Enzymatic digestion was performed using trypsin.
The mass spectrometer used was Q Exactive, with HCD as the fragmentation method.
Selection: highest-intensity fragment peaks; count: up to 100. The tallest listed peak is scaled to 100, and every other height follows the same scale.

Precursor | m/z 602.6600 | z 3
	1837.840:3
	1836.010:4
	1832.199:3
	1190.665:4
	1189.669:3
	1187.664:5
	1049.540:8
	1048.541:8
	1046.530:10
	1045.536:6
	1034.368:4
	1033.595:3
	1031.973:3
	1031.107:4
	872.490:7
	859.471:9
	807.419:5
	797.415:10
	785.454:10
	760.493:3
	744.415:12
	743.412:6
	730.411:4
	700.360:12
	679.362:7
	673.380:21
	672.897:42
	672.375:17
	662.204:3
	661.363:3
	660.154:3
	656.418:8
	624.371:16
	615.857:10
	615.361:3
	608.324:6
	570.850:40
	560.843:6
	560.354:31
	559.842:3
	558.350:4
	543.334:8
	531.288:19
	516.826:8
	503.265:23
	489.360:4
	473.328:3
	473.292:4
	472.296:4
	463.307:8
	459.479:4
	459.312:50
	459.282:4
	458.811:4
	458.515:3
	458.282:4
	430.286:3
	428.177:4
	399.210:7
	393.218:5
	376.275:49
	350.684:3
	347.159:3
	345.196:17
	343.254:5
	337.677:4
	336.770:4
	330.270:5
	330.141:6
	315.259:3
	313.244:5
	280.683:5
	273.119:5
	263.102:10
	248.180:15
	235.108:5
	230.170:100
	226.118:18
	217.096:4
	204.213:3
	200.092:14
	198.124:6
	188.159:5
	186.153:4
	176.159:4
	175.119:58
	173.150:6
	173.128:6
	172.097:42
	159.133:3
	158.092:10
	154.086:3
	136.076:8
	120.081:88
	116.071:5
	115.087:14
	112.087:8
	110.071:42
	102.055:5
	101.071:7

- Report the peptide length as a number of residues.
  Length: 14 residues.

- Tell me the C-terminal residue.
  R (arginine).

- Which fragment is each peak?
  175.119 y1 | 700.360 y6 | 350.684 y6^2+ | 797.415 y7 | 399.210 y7^2+ | 343.254 b1 | 472.296 b2 | 543.334 b3 | 656.418 b4 | 785.454 b5 | 872.490 b6 | 158.092 y1-17 | 807.419 b13-18^2+ | 315.259 a1 | 102.055 imm(E) | 110.071 imm(H) | 112.087 imm(R-17) | 230.170 intact tag

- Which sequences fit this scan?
  (tmt)-LEALESHPPGELER
Estimated confidence: near certain

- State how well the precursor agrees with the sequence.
  The calculated value is m/z 602.6580, and the resulting error is +3.3 ppm.